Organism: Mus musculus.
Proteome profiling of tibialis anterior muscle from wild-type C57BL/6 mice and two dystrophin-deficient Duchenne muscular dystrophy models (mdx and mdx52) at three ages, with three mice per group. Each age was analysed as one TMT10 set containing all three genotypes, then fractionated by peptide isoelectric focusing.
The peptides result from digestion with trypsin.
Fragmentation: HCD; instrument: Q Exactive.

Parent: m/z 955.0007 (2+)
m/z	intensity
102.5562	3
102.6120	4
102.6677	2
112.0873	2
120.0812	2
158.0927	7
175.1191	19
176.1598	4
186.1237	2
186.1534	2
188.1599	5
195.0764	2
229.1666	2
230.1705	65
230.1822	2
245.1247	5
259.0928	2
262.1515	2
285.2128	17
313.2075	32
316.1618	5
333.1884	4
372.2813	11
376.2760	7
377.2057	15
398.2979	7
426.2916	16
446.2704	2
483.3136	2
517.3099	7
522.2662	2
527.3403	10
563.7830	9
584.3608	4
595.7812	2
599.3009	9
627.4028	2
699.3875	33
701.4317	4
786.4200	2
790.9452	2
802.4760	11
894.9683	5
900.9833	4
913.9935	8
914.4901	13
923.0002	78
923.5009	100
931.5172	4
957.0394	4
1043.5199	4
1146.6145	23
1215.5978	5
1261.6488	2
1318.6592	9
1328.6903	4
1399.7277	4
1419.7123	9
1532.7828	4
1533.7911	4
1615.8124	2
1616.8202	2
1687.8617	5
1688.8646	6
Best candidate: (+229.16)-M(+15.99)ITGDSQETAIAIASR (confident, 99%)
Modified residues: a TMT 6/10/11-plex tag on the N-terminus and oxidation on M1
Precursor error: +2.3 ppm
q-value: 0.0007
Protein: Calcium-transporting ATPase type 2C member 1 (Atp2c1, Q80XR2)
Protein positions: 567-582
Taxon: Mus musculus
Peak assignments:
imm R-NH3: 112.0873
y1-NH3: 158.0927
y1: 175.1191
tag ion: 230.1705
y2-NH3: 245.1247
y2: 262.1515
y3-NH3: 316.1618
y3: 333.1884
b1: 377.2057
b2-CH4SO: 426.2916
y4: 446.2704
y5: 517.3099
b3-CH4SO: 527.3403
b4-CH4SO: 584.3608
b5-CH4SO: 699.3875
y7: 701.4317
b6-CH4SO: 786.4200
y8: 802.4760
y9-NH3: 914.4901
precursor-CH4SO 2+: 923.0002
precursor-CH4SO 2+ M+1: 923.5009
y9: 931.5172
b8-CH4SO: 1043.5199
y11: 1146.6145
y12: 1261.6488
y13: 1318.6592
b11-CH4SO: 1328.6903
b12-CH4SO: 1399.7277
y14: 1419.7123
y15: 1532.7828
y15 M+1: 1533.7911